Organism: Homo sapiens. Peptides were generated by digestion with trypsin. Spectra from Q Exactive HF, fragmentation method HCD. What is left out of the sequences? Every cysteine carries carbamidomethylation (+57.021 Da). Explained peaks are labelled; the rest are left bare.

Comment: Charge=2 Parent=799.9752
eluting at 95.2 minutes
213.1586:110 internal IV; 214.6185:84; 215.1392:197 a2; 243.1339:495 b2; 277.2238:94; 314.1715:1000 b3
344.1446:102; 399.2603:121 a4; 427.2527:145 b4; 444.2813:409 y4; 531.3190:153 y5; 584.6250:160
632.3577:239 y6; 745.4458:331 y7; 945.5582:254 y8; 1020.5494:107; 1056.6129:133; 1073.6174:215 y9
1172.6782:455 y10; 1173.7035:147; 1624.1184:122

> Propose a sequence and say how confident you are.
- LEAIVQK[Lactyl]ITSPSLK, 90%